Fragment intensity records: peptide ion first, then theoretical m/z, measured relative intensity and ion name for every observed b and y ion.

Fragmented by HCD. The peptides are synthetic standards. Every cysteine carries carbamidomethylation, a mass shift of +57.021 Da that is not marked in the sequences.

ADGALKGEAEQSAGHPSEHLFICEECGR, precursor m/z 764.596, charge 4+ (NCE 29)
<pre>
175.119 38 y1
187.071 148 b2
232.140 51 y2
244.093 233 b3
315.130 290 b4
392.171 147 y3
405.647 149 y6^2+
407.209 12 b9^2+
428.214 143 b5
462.189 99 y7^2+
471.730 53 b10^2+
521.214 221 y4
535.723 62 y8^2+
545.241 8 y13^3+
556.309 54 b6
579.268 55 b18^3+
579.275 55 b12^2+
590.928 36 y14^3+
592.265 53 y9^2+
609.935 52 y15^3+
613.330 24 b7
624.954 841 b19^3+
633.614 20 y16^3+
643.305 34 b14^2+
650.256 319 y5
660.795 67 y10^2+
662.649 548 b20^3+
705.311 42 y18^3+
711.671 337 b21^3+
711.834 209 b15^2+
725.316 10 y11^2+
742.373 75 b8
749.366 106 b22^3+
760.360 257 b16^2+
768.832 34 y12^2+
772.004 24 y20^3+
802.710 36 b23^3+
803.876 17 b17^2+
810.287 999 y6
813.410 78 b9
817.359 568 y13^2+
834.025 132 y22^3+
845.724 15 b24^3+
868.398 383 b18^2+
876.724 156 y23^3+
885.888 56 y14^2+
914.399 224 y15^2+
914.418 224 y24^3+
923.371 632 y7
936.927 480 b19^2+
938.097 8 y25^3+
942.453 128 b10
949.917 95 y16^2+
957.105 43 y26^3+
993.433 294 y17^2+
995.447 50 y27^3+
1057.463 34 y18^2+
1067.003 65 b21^2+
1070.439 486 y8
1121.984 20 y19^2+
1123.545 27 b22^2+
1157.543 29 b12
1183.523 76 y9
1228.580 17 b13
1250.534 36 y22^2+
1285.602 55 b14
1320.582 23 y10
1422.661 24 b15
1633.710 28 y13
</pre>

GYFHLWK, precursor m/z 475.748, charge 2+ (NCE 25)
<pre>
147.113 911 y1
221.092 283 b2
333.192 305 y2
365.705 579 y5^2+
446.276 187 y3
447.237 540 y6^2+
583.335 448 y4
618.303 432 b5
730.404 999 y5
804.383 228 b6
</pre>

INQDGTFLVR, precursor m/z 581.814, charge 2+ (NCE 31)
<pre>
175.119 273 y1
228.134 411 b2
274.187 221 y2
318.197 4 y5^2+
356.193 63 b3
387.271 249 y3
468.251 47 y8^2+
471.220 25 b4
525.272 58 y9^2+
534.340 421 y4
635.388 141 y5
692.409 959 y6
776.357 5 b7
807.436 999 y7
935.495 968 y8
1049.537 358 y9
</pre>

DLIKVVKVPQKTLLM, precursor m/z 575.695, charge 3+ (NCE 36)
<pre>
150.058 999 y1
229.118 784 b2
263.142 356 y2
342.202 224 b3
376.226 7 y3
398.768 22 b7^2+
415.744 811 y7^2+
448.302 303 b8^2+
465.278 35 y8^2+
470.297 60 b4
477.274 5 y4
496.829 12 b9^2+
529.326 20 y9^2+
560.858 14 b10^2+
569.366 238 b5
578.860 15 y10^2+
605.369 52 y5
624.906 31 b11^2+
628.394 38 y11^2+
668.434 168 b6
675.429 49 b12^2+
692.441 84 y12^2+
731.971 98 b13^2+
733.428 27 y6
748.983 26 y13^2+
788.513 55 b14^2+
796.529 59 b7
830.480 248 y7
895.598 89 b8
929.549 11 y8
</pre>

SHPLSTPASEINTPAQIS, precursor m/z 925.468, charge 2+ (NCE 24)
<pre>
106.050 25 y1
219.134 52 y2
225.098 176 b2
322.151 6 b3
347.193 121 y3
435.235 69 b4
504.243 22 b10^2+
515.282 961 y5
522.267 42 b5
560.785 14 b11^2+
616.330 185 y6
617.807 58 b12^2+
623.315 190 b6
668.331 266 b13^2+
716.857 38 b14^2+
730.373 94 y7
752.376 166 b15^2+
791.405 77 b8
816.405 843 b16^2+
843.457 43 y8
872.947 999 b17^2+
878.437 52 b9
1007.479 150 b10
1059.532 17 y10
1120.563 269 b11
1227.622 99 y12
1234.606 199 b12
1328.669 9 y13
1335.654 710 b13
1503.744 115 b15
1625.838 14 y16
1631.802 37 b16
</pre>

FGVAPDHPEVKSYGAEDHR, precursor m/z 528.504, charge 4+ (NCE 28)
<pre>
175.119 74 y1
186.087 12 y4^3+
205.097 399 b2
304.166 164 b3
312.178 720 y2
342.657 21 y6^2+
375.203 41 b4
424.188 38 y7^2+
427.205 22 y3
463.225 76 y12^3+
467.704 74 y8^2+
475.722 34 b9^2+
508.911 121 y13^3+
519.256 65 b15^3+
531.752 29 y9^2+
547.253 16 y14^3+
556.247 61 y4
579.604 896 y15^3+
581.286 98 y10^2+
603.283 999 y16^3+
627.284 40 y5
636.306 213 y17^3+
655.313 665 y18^3+
684.306 184 y6
694.334 388 y12^2+
724.341 14 b7
762.863 97 y13^2+
820.377 77 y14^2+
847.369 68 y7
868.903 281 y15^2+
904.422 105 y16^2+
934.401 109 y8
950.437 14 b9
1062.496 14 y9
</pre>

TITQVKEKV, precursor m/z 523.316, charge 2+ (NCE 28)
<pre>
118.086 20 y1
215.139 412 b2
246.181 54 y2
316.187 64 b3
365.727 10 y6^2+
375.224 34 y3
416.250 484 y7^2+
444.245 23 b4
464.777 72 b8^2+
472.792 78 y8^2+
503.319 107 y4
543.314 43 b5
602.387 132 y5
730.446 142 y6
800.451 61 b7
831.493 999 y7
928.546 23 b8
944.578 12 y8
</pre>

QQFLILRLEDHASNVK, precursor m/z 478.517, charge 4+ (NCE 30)
<pre>
147.113 273 y1
246.181 54 y2
257.124 44 b2
328.180 203 y6^2+
360.224 35 y3
385.693 198 y7^2+
390.207 58 y10^3+
427.902 361 y11^3+
447.256 259 y4
465.258 39 b11^3+
465.597 999 y12^3+
503.291 714 y13^3+
506.757 33 y9^2+
518.293 479 y5
552.314 525 y14^3+
584.807 84 y10^2+
641.349 442 y11^2+
655.352 79 y6
697.891 676 y12^2+
754.433 179 y13^2+
</pre>

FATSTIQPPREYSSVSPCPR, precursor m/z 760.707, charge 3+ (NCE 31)
<pre>
175.119 17 y1
219.113 251 b2
265.131 11 y4^2+
272.172 11 y2
320.160 77 b3
508.240 10 b5
529.255 61 y4
616.287 80 y5
621.324 12 b6
669.317 14 y11^2+
717.843 75 y12^2+
749.383 34 b7
766.370 999 y13^2+
830.399 397 y14^2+
886.941 319 y15^2+
889.420 44 y8
937.465 289 y16^2+
980.981 369 y17^2+
1031.505 520 y18^2+
1067.023 116 y19^2+
</pre>

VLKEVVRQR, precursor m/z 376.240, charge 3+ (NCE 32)
<pre>
175.119 123 y1
213.160 17 b2
230.143 5 y3^2+
279.677 9 y4^2+
303.178 43 y2
329.211 144 y5^2+
393.733 232 y6^2+
457.780 999 y7^2+
459.279 14 y3
470.297 7 b4
514.322 777 y8^2+
558.347 26 y4
657.415 33 y5
786.458 47 y6
</pre>

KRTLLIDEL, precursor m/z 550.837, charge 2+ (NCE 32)
<pre>
132.102 351 y1
261.145 76 y2
285.203 32 b2
306.713 113 b5^2+
363.255 101 b6^2+
376.171 76 y3
420.769 563 b7^2+
485.290 216 b8^2+
499.335 115 b4
612.419 662 b5
725.503 765 b6
840.530 999 b7
969.573 458 b8
972.572 26 y8
</pre>

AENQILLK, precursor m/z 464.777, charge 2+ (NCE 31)
<pre>
147.113 337 y1
201.087 477 b2
260.197 331 y2
307.715 7 y5^2+
315.130 43 b3
373.281 410 y3
443.188 66 b4
486.365 202 y4
556.273 32 b5
614.424 139 y5
669.357 24 b6
728.466 999 y6
857.509 142 y7
</pre>